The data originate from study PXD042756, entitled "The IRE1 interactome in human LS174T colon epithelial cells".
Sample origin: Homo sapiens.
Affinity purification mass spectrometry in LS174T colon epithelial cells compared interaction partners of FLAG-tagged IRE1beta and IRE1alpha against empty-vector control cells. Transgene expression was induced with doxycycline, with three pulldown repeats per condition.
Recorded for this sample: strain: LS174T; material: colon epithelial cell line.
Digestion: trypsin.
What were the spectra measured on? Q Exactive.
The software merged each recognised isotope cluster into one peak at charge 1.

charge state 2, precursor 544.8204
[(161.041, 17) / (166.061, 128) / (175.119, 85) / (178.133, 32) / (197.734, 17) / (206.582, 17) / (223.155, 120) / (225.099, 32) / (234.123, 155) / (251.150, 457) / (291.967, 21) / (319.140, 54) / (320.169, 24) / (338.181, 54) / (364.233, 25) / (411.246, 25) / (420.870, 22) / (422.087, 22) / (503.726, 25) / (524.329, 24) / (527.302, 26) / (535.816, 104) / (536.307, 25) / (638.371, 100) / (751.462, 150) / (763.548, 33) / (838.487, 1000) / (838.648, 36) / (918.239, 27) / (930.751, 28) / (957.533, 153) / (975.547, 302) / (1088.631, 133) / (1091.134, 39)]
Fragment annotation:
175.119,y1 +R
411.246,y3 +VH
524.329,y4 +I
638.371,y5 +N
751.462,y6 +L
838.487,y7 +S
975.547,y8 +H
251.150,b2 +LH
338.181,b3 +S
957.533,y8-18
320.169,b3-18
223.155,a2
535.816,prec-18(2+)
536.307,prec-17(2+)
1088.631,prec
225.099,internal HS
Proposed peptide: LHSLNIVHR
Certainty: very high, 99%
PTMs: none
Cleavages seen: 7 of 8
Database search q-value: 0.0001
Neutral mass: 1087.626 Da
Stretches of unproven order: V7-H8